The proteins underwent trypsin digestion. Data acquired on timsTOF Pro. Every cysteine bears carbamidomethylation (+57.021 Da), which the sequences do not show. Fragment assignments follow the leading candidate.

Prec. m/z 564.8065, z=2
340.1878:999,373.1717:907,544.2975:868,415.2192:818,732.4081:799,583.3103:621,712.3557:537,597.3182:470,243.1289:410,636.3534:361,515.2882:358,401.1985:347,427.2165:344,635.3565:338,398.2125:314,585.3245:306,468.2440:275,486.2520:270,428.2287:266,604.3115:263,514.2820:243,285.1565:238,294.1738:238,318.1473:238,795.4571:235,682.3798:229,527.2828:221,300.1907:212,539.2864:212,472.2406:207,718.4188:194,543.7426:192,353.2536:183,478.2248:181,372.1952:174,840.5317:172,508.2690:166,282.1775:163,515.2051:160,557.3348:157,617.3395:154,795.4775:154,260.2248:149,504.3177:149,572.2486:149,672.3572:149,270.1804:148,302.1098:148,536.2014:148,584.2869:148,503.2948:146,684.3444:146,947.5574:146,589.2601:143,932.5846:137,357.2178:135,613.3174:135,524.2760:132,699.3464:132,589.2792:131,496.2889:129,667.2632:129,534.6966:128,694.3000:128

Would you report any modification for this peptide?
The answer is no.

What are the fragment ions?
544.2975 y5, 300.1907 b3 +VIS, 415.2192 b4 +D, 514.2820 b5 +V, 585.3245 b6 +A, 682.3798 b7 +P, 795.4571 b8 +L, 597.3182 y6-H2O, 282.1775 b3-H2O, 340.1878 internal-PLE, 373.1717 internal-SDVA, 427.2165 internal-PLES

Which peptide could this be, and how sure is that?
{"VISDVAPLESV": "high, 99%"}

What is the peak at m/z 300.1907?
m/z 300.1907 is due to b3, that is, the first 3 residues (VIS), charge 1+.

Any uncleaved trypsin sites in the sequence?
The peptide contains none.

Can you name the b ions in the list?
b3, b4, b5, b6, b7 and b8.